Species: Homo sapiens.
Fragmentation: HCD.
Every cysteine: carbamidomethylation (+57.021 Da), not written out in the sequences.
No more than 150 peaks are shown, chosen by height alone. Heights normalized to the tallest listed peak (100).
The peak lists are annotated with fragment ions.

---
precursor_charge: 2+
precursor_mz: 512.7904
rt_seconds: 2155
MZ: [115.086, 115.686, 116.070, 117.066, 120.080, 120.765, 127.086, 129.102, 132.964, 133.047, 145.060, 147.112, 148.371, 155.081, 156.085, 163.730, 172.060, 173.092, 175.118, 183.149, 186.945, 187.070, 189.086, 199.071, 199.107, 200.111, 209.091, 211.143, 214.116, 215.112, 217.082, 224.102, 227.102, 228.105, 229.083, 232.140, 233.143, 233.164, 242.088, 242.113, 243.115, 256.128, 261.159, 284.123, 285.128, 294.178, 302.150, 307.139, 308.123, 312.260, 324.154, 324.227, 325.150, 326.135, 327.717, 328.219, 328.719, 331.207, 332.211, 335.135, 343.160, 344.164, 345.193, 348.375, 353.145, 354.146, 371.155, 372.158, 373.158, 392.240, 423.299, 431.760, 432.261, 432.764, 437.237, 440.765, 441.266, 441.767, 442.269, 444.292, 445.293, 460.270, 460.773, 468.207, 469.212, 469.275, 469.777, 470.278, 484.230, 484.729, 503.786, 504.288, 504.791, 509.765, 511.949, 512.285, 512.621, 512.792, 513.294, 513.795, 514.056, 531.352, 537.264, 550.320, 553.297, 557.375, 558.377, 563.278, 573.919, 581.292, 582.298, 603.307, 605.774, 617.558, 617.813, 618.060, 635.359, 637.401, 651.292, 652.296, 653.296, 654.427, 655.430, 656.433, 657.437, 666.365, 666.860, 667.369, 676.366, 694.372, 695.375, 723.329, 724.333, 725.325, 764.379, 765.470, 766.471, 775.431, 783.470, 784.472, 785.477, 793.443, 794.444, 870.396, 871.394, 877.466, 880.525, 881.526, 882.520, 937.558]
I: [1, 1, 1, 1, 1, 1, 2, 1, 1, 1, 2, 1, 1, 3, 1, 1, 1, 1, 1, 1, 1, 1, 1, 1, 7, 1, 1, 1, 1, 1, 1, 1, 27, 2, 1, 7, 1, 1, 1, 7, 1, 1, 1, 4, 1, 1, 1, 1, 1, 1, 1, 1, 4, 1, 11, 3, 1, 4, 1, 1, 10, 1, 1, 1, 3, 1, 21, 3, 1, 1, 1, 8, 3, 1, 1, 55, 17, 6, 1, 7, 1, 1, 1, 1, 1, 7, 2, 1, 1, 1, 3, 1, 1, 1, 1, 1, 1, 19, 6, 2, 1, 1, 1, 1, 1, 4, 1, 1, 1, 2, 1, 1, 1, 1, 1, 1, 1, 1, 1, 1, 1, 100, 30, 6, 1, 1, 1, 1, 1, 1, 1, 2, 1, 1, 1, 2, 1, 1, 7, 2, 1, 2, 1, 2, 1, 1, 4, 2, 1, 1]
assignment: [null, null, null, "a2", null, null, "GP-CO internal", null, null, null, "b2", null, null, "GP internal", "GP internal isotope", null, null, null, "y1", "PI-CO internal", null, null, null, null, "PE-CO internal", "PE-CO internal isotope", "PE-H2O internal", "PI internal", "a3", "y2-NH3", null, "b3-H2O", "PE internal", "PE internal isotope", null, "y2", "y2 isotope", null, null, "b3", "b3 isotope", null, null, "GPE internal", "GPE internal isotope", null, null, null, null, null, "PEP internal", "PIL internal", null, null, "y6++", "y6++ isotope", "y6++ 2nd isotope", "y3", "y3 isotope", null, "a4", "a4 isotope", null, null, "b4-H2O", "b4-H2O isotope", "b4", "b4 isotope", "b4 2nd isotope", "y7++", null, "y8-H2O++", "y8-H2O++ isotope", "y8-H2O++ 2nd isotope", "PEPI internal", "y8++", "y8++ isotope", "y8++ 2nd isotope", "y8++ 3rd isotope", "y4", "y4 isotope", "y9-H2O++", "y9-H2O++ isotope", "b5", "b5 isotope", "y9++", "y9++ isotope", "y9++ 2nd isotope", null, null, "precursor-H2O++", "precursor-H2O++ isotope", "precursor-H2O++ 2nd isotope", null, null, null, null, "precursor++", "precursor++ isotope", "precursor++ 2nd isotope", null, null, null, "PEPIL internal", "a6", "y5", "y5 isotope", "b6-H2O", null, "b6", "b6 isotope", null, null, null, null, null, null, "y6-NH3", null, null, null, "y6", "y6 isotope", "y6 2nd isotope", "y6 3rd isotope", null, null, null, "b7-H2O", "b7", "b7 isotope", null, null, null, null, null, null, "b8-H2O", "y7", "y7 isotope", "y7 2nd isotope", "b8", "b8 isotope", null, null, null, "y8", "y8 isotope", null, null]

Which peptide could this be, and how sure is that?
SGPEPILVGR - almost certain, 99%

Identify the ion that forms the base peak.
The annotation at m/z 654.427 is y6, which stands for the last 6 residues (PILVGR), charge 1+.

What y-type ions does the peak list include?
y1, y2, y3, y4, y5, y6, y7, y8 and y9.

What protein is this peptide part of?
Cadherin-8 (CDH8, P55286), residues 75 to 84.

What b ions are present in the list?
b2, b3, b4, b5, b6, b7 and b8.